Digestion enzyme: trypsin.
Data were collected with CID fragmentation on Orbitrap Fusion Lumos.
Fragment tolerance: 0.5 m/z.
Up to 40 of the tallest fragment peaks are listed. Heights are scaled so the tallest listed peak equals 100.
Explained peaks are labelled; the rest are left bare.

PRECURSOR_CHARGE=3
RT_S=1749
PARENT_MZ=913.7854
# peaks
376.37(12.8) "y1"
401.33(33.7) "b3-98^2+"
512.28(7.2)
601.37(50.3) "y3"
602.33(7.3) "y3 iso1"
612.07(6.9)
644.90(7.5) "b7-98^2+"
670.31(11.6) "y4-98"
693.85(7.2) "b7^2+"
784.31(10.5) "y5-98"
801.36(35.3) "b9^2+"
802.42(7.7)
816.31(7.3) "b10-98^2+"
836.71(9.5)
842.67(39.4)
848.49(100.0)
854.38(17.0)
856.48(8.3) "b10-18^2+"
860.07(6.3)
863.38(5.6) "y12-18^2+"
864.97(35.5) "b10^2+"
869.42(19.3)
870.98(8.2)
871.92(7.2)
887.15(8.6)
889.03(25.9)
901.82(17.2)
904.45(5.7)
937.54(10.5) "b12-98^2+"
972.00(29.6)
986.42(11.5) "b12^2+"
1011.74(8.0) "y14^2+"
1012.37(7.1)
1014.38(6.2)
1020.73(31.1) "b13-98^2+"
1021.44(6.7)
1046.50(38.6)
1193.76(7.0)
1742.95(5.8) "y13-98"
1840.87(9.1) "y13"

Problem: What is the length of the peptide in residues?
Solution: Residue count: 16.

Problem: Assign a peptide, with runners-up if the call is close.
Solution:
* [+229.1629]-MK[+229.1629]T[+79.9663]PVQYSQQQNS[+79.9663]PQK[+229.1629]	high, 98%

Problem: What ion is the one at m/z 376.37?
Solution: It is y1 at m/z 376.37: the last residue (K), charge 1+.

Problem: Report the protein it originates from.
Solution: Proliferation marker protein Ki-67 (MKI67, P46013), residues 345 to 360.